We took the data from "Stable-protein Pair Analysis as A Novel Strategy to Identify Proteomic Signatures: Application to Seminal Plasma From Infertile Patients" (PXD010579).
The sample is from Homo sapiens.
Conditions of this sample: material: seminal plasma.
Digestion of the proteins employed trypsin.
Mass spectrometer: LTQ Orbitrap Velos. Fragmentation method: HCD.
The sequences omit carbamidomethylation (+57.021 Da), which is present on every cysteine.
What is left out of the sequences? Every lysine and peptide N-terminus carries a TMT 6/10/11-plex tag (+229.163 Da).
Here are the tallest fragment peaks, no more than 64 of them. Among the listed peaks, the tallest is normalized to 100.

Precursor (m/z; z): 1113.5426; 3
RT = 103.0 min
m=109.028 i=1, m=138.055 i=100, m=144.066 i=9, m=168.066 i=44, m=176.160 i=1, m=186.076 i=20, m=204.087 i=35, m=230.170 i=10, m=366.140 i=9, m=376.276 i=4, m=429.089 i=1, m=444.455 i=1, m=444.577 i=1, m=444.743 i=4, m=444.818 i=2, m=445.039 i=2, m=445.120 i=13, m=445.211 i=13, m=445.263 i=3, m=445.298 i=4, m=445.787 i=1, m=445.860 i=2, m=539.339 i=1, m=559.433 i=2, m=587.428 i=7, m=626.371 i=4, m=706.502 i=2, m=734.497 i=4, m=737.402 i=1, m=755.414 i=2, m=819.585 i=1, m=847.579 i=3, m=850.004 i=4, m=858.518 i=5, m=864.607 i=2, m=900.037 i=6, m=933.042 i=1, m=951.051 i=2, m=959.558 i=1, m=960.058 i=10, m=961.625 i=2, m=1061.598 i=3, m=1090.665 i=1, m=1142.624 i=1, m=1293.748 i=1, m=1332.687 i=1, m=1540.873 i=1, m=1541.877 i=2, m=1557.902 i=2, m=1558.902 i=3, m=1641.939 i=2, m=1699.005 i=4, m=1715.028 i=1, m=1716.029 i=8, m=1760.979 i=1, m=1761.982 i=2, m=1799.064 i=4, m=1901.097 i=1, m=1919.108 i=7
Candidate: KFLN(HexNAc4Hex5)ESYK
Match confidence: 0.90
Precursor mass error: +0.5 ppm
Intensity explained: 77%
Backbone bonds with an ion: 7 of 7
Protein: Prostatic acid phosphatase (ACP3, P15309)
Protein positions: 91-98
Order not shown by the fragments: none
Peak assignments: ox HexNAc fragment 138.055, ox HexNAc-2H2O 168.066, ox HexNAc 204.087, ox HexNAc-H2O 186.076, Y1^2 960.058, tag ion 230.170, ox HexNAc fragment 144.066, ox HexHexNAc 366.140, Y0 1716.029, b1 587.428, Y1 1919.108, Y0^2 858.518, y1 376.276, y3 626.371, b2 734.497, Y2^2 1061.598, b3 847.579, b4 961.625, a2 706.502, a1 559.433, y4 755.414, y2 539.339, b5 1090.665, a3 819.585, Y3^2 1142.624, y4-H2O 737.402